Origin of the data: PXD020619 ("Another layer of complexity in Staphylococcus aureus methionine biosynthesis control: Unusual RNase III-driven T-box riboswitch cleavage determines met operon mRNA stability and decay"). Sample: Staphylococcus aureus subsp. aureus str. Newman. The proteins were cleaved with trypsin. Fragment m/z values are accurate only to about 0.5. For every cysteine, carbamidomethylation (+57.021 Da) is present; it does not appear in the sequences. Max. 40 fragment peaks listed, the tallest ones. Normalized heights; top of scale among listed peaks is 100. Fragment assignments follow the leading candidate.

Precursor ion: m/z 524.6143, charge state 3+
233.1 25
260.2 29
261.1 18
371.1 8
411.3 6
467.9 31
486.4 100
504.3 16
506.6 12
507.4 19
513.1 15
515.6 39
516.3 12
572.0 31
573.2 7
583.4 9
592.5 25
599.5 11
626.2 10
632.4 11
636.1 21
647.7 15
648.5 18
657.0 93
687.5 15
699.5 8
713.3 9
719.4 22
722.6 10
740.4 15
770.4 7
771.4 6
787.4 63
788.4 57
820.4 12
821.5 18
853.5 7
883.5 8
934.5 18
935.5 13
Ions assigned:
- 260.2: y2 +IK
- 504.3: y4 +DE
- 632.4: y5 +K
- 719.4: y6 +S
- 572.0: y10 2+
- 636.1: y11 2+ +K
- 486.4: y13 3+ +GE
- 626.2: b6
- 740.4: b7 +N
- 853.5: b8 +L
- 592.5: b11 2+ +SKD
- 657.0: b12 2+ +E
- 713.3: b13 2+ +I
- 583.4: b11-H2O 2+
- 371.1: b7 2+ or y3-H2O
ID: DGEKPVNLSKDEIK (confidence 99%)
Modified residues: none
Calculated mass: 1570.8203 Da
Bond coverage: 11 of 13
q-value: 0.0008
Taxon: Staphylococcus aureus
Precursor neutral mass: 1570.821 Da